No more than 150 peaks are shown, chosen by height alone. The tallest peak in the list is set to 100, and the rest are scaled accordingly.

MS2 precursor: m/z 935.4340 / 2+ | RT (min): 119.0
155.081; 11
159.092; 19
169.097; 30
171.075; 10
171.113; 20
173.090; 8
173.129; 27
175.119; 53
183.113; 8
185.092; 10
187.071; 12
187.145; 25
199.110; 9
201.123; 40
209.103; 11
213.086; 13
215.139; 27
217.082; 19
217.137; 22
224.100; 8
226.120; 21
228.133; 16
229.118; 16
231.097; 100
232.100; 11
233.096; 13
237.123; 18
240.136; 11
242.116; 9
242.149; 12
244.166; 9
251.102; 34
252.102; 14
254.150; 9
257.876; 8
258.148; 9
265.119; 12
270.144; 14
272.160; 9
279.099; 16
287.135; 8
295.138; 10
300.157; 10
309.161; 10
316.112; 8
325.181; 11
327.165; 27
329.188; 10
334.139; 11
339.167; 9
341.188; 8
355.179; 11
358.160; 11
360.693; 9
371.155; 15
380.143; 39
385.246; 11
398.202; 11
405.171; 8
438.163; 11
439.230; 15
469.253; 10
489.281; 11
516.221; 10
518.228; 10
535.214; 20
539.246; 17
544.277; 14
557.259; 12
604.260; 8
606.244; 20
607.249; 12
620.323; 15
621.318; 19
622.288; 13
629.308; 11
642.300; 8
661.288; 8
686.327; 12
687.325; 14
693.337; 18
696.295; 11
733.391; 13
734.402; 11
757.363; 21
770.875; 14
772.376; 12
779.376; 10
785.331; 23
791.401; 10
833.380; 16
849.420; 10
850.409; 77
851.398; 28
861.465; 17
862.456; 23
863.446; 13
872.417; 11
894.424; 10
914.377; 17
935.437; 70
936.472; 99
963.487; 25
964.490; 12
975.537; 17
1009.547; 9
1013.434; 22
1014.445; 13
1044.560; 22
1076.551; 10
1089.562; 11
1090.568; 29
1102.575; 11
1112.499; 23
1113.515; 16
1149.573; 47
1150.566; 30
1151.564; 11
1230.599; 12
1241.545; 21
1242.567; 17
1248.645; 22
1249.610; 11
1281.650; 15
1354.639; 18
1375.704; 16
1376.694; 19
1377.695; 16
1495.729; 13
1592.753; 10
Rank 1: SLADELEVVEGM(+31.99)QFDR - toss-up
Assigned peaks:
* 173.129 = a2+
* 175.119 = y1+
* 183.113 = b2-H2O+
* 201.123 = b2+
* 244.166 = a3+
* 254.150 = b3-H2O+
* 272.160 = b3+
* 516.221 = b5+
* 629.308 = b6+
* 785.331 = y6+
* 914.377 = y7+
* 1013.434 = y8+
* 1014.445 = y8+ M+1
* 1112.499 = y9+
* 1241.545 = y10+
* 1354.639 = y11+

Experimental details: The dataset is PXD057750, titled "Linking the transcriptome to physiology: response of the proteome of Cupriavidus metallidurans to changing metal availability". The material is from Cupriavidus metallidurans CH34. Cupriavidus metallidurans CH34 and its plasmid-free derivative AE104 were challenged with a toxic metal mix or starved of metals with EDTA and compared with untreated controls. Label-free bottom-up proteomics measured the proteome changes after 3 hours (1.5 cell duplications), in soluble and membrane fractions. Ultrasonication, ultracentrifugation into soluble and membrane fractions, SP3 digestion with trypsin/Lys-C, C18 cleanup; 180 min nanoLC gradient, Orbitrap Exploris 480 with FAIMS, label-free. Sample conditions: medium: Tris-buffered mineral salt medium with sodium gluconate. Protease used: trypsin. The mass spectrometer used was Orbitrap Exploris 480, with HCD as the fragmentation method.